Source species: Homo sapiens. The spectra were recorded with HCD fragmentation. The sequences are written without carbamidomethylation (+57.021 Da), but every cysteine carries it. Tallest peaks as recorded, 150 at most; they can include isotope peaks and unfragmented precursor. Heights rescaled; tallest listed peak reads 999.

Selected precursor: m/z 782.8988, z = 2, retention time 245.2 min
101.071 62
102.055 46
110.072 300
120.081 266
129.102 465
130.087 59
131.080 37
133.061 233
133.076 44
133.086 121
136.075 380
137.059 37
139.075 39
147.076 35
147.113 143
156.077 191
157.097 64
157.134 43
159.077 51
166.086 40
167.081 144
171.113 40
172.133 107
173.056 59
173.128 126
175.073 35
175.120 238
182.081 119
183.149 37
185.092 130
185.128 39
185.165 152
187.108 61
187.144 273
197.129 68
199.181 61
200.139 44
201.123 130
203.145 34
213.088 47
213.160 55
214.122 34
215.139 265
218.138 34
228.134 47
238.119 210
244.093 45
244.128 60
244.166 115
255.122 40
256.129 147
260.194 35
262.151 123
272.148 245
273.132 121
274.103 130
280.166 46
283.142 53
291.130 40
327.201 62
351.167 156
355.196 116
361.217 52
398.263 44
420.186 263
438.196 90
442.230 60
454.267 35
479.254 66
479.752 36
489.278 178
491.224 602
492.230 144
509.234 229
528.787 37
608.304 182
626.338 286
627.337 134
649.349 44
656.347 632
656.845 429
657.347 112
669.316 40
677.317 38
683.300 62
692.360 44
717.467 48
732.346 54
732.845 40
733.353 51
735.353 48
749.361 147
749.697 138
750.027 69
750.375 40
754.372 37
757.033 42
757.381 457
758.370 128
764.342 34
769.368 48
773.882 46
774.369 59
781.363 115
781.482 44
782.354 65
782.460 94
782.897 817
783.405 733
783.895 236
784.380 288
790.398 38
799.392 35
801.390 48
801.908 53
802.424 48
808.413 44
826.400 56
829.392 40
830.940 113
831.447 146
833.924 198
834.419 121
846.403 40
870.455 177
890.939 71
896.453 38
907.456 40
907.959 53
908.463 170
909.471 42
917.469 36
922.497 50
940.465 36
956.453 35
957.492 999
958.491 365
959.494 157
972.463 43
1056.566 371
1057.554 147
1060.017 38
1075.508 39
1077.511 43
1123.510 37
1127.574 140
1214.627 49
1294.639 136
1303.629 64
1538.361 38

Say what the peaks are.
175.120 (y1 +R), 262.151 (y2 +S), 361.217 (y3 +V), 489.278 (y4 +Q), 626.338 (y5 +H), 757.381 (y6 +M), 870.455 (y7 +I), 957.492 (y8 +S), 479.254 (y8(2+)), 1056.566 (y9 +V), 528.787 (y9(2+)), 1214.627 (y11 +SA), 656.347 (y12(2+) +P), 351.167 (b4), 438.196 (b5 +S), 509.234 (b6 +A), 608.304 (b7 +V), 808.413 (b9 +SI), 1303.629 (b13), 940.465 (y8-NH3), 1294.639 (y12-NH3), 420.186 (b5-H2O), 491.224 (b6-H2O), 677.317 (b8-H2O), 790.398 (b9-H2O), 773.882 (prec-H2O(2+)), 782.897 (prec(2+)), 131.080 (SA-CO internal), 157.097 (PS-CO internal), 159.077 (SA internal), 167.081 (PS-H2O internal), 171.113 (AV internal), 173.128 (SI-CO internal), 185.092 (PS internal), 187.108 (VS internal), 200.139 (QV-CO internal), 201.123 (SI internal), 228.134 (QV internal), 238.119 (APS-H2O internal), 256.129 (APS internal), 355.196 (PSAV internal), 442.230 (PSAVS internal), 101.071 (Imm-Q), 110.072 (Imm-H), 479.752 (y8(2+) isotope), 492.230 (b6-H2O isotope), 627.337 (y5 isotope), 656.845 (y12(2+) isotope), 657.347 (y12(2+) 2nd isotope), 783.405 (prec(2+) isotope), 958.491 (y8 isotope), 959.494 (y8 2nd isotope)

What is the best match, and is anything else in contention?
(pyro)-QAAPSAVSIMHQVSR, probability 0.99

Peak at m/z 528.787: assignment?
m/z 528.787 is due to y9(2+), that is, the last 9 residues (VSIMHQVSR), charge 2+.

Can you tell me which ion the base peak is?
Identity of m/z 957.492: y8 - the last 8 residues (SIMHQVSR), charge 1+.

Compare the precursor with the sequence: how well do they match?
m/z (calc) = 782.8987; error = +0.2 ppm.

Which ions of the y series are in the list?
y1, y2, y3, y4, y5, y6, y7, y8, y9, y11 and y12.